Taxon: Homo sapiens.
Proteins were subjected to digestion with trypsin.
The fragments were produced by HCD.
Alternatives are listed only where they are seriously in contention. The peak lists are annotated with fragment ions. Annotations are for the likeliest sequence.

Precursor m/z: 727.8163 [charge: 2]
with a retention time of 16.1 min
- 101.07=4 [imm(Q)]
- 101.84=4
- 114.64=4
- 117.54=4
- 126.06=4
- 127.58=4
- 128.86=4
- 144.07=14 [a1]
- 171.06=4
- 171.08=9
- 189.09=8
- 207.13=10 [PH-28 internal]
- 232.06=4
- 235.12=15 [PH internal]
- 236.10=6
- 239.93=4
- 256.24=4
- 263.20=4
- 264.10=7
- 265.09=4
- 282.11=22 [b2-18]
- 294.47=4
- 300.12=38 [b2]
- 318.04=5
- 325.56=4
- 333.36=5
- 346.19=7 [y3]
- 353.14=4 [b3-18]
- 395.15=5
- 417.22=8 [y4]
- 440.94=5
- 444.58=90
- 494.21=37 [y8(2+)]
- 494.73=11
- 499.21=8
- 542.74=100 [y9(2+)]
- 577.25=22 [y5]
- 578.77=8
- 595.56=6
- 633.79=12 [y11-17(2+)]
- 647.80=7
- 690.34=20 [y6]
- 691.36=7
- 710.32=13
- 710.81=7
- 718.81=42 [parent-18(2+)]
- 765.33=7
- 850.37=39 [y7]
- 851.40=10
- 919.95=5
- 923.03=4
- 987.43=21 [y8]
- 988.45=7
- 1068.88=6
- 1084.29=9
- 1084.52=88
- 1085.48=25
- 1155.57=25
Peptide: [Acetyl]-EQAPHC[Carbamidomethyl]IC[Carbamidomethyl]ANGR
Probability: 99%
Precursor mass error: -0.7 ppm | Matched intensity: 48% | Bonds covered: 8 of 11 | Taxon: Homo sapiens | Residues whose order the peaks leave open: E1-Q2, N10-R12